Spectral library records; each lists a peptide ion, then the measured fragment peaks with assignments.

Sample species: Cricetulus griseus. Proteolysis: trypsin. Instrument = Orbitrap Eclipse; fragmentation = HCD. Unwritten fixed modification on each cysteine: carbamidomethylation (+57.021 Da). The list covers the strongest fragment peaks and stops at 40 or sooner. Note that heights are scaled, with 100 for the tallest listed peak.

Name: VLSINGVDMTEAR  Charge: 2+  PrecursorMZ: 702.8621
129.102 : 67%
136.076 : 40%
173.129 : 32%
175.119 : 52% y(1)
185.165 : 61% a(2)
201.124 : 34%
213.087 : 32%
213.160 : 49% b(2)
240.098 : 30%
258.109 : 36%
282.182 : 34% b(3)-H2O
300.192 : 30% b(3)
325.188 : 36%
353.183 : 43%
582.329 : 30%
610.795 : 83%
613.351 : 55%
614.355 : 57%
688.892 : 41%
694.384 : 33%
720.380 : 33%
722.315 : 58% y(6)
745.433 : 43%
807.437 : 34%
833.464 : 37%
842.470 : 46%
864.507 : 31%
878.406 : 65% y(8)
931.429 : 38%
938.534 : 37%
940.529 : 39%
962.507 : 43%
992.449 : 100% y(9)
1033.546 : 51%
1035.551 : 50%
1106.624 : 47%
1107.625 : 55%
1146.631 : 30%
1177.658 : 31%
1192.565 : 72% y(11)
Match confidence: 99%

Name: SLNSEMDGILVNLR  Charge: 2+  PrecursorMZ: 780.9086
173.129 : 41% a(2)
174.087 : 4% internal NS-CO
175.119 : 10% y(1)
184.072 : 5% internal NS-H2O
201.124 : 26% b(2)
202.082 : 18% internal NS
228.135 : 4% internal LN
288.203 : 8% y(2)
313.115 : 7% internal NSE-H2O
314.099 : 3%
315.167 : 15% b(3)
331.125 : 12% internal NSE
384.189 : 7% b(4)-H2O
399.188 : 4%
402.199 : 9% b(4)
402.247 : 43% y(3)
495.220 : 6%
496.205 : 4%
501.315 : 34% y(4)
513.231 : 14% b(5)-H2O
514.218 : 4% b(5)-NH3
531.242 : 7% b(5)
577.194 : 4%
614.399 : 73% y(5)
671.844 : 4% y(12)-H2O++
727.484 : 12% y(6)
771.902 : 3% precursor-H2O++
772.399 : 4% precursor-NH3++
784.505 : 65% y(7)
816.320 : 4% b(8)-H2O
899.532 : 76% y(8)
929.405 : 3% b(9)-H2O
947.415 : 4% b(9)
1030.572 : 100% y(9)
1141.600 : 4% y(10)-H2O
1159.614 : 37% y(10)
1228.636 : 4% y(11)-H2O
1246.646 : 45% y(11)
1343.666 : 7% y(12)-NH3
1360.689 : 25% y(12)
Match confidence: 99%

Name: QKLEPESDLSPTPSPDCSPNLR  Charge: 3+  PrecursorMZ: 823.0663
157.097 : 7% internal SP-CO
171.113 : 10% internal PT-CO
175.119 : 7% y(1)
185.092 : 13% internal SP
199.107 : 13% internal PT
240.134 : 6% b(2)-NH3
429.162 : 8% internal PESD
479.724 : 78% y(8)++
482.262 : 9% b(4)-NH3
499.293 : 17%
523.240 : 9% y(9)++
555.279 : 8% b(10)-H2O++
571.767 : 90% y(10)++
586.331 : 9% y(5)
629.278 : 10% internal PESDLS
661.812 : 7% y(12)-H2O++
662.314 : 9% y(12)-H2O++ iso1
670.817 : 24% y(12)++
714.334 : 8% y(13)++
746.363 : 22% y(6)
773.138 : 9%
773.388 : 7%
861.389 : 11% y(7)
927.442 : 11% b(8)
958.442 : 71% y(8)
1023.506 : 6% b(9)-NH3
1040.525 : 7% b(9)
1045.474 : 22% y(9)
1082.589 : 6%
1092.526 : 7%
1109.547 : 20% b(10)-H2O
1110.539 : 22% b(10)-NH3
1127.558 : 29% b(10)
1142.526 : 100% y(10)
1243.575 : 10% y(11)
1307.649 : 10% b(12)-H2O
1308.641 : 14% b(12)-NH3
1322.619 : 6% y(12)-H2O
1325.659 : 19% b(12)
1340.626 : 29% y(12)
Match confidence: 99%

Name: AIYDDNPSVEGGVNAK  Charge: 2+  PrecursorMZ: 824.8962
136.076 : 24% Imm-Y
147.113 : 3% y(1)
157.134 : 26% a(2)
185.129 : 16% b(2)
218.150 : 5% y(2)
279.098 : 9% internal YD
315.167 : 3% y(3)-NH3
332.194 : 12% y(3)
345.105 : 3% internal DDN
348.193 : 4% b(3)
394.126 : 14% internal YDD
413.205 : 3% internal PSVE
416.143 : 3%
431.263 : 3% y(4)
463.147 : 4%
463.220 : 3% b(4)
479.255 : 9% y(10)++
488.284 : 4% y(5)
507.210 : 3% internal IYDD
508.169 : 11% internal YDDN
545.306 : 26% y(6)
578.248 : 5% b(5)
579.206 : 3%
603.279 : 3%
647.269 : 5%
656.338 : 5% y(7)-H2O
674.348 : 34% y(7)
675.264 : 3% b(6)-NH3
692.291 : 5% b(6)
732.836 : 5% y(14)++
740.359 : 3%
773.417 : 11% y(8)
860.449 : 14% y(9)
939.492 : 5% y(10)-H2O
940.483 : 4% y(10)-NH3
957.502 : 100% y(10)
1071.546 : 17% y(11)
1186.572 : 14% y(12)
1301.599 : 19% y(13)
1464.662 : 16% y(14)
Match confidence: 99%